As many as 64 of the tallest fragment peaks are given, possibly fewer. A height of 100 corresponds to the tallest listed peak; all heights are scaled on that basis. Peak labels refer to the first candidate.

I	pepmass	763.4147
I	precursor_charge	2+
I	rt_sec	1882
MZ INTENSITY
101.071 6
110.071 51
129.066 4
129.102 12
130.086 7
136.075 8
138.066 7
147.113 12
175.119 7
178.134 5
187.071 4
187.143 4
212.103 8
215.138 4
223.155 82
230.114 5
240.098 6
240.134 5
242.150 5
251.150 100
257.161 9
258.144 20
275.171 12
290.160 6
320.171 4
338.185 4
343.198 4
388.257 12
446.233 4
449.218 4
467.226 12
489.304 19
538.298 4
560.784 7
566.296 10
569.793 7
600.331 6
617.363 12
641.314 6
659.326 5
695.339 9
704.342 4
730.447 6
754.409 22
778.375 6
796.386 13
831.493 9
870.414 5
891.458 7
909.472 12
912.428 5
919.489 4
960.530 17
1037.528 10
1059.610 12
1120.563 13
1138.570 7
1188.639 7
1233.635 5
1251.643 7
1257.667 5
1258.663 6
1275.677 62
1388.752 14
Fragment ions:
ion	m/z
y1+ +K	147.11
y2+ +Q	275.17
y3+ +L	388.26
y4+ +T	489.30
y5+ +Q	617.36
y6+ +L	730.45
y7+ +T	831.49
y8+ +E	960.53
y9+ +V	1059.61
y10+ +E	1188.64
y11+ +S	1275.68
y12+ +L	1388.75
b2+ +HL	251.15
b3+ +S	338.19
b4+ +E	467.23
b5+ +V	566.30
b6+ +E	695.34
b7+ +T	796.39
b8+ +L	909.47
b9+ +Q	1037.53
b10+ +T	1138.57
b10++	569.79
b11+ +L	1251.64
y1-H2O+	129.10
y1-NH3+	130.09
y2-H2O+	257.16
y2-NH3+	258.14
y5-NH3+	600.33
y11-H2O+	1257.67
y11-NH3+	1258.66
b3-H2O+	320.17
b4-H2O+	449.22
b7-H2O+	778.38
b8-H2O+	891.46
b8-H2O++	446.23
b10-H2O+	1120.56
b10-H2O++	560.78
b11-H2O+	1233.64
a2+	223.16
a5+	538.30
p-H2O++	754.41
TL-CO internal	187.14
QT-H2O internal	212.10
TL internal	215.14
QT internal	230.11
LQ internal	242.15
TLQ internal	343.20
Imm-Q	101.07
Imm-H	110.07
Hits:
1. HLSEVETLQTLQK (prob. 0.99)
Theoretical neutral mass: 1524.8148 Da
Error: +0.0 ppm
Matched intensity: 89%
Backbone bonds with an ion: 12 of 12
Precursor neutral mass: 1524.815 Da

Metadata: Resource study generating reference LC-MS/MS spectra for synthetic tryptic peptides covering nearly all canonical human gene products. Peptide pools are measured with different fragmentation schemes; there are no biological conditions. Recorded for this sample: run type: standard. Fragmentation: HCD. The sample consists of synthetic peptides.